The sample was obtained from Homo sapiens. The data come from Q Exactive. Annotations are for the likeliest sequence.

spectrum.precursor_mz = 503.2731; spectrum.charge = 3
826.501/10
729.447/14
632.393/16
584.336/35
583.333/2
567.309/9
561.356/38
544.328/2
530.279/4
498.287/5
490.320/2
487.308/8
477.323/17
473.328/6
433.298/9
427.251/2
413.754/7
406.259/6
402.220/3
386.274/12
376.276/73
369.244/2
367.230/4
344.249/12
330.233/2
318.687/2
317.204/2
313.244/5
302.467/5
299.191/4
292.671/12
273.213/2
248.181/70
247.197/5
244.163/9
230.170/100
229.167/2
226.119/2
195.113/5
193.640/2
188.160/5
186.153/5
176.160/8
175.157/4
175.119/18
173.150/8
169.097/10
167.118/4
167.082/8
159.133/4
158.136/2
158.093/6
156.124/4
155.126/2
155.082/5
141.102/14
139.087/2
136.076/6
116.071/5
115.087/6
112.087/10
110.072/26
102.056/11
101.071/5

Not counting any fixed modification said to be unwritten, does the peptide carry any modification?
Yes, a TMT 6/10/11-plex tag on the N-terminus, phosphorylation on S3 and a TMT 6/10/11-plex tag on K9.

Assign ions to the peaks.
ion	m/z
y1	376.276
y3	561.356
y4	632.393
y5	729.447
y6	826.501
y6++	413.754
b1	386.274
b1++	193.640
y3-NH3	544.328
b2-NH3	498.287
b3-H3PO4	584.336
b3-H3PO4++	292.671
PAG internal	226.119
imm. Q	101.071
imm. E	102.056
imm. R-NH3	112.087
whole tag	230.170

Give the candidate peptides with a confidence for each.
[TMT6plex]-RES[Phospho]PPAGQK[TMT6plex]
Confidence: 0.99
Next best: n/a

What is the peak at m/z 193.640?
m/z 193.640 is identified as b1++, representing the first residue (R), charge 2+.

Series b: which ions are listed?
b1.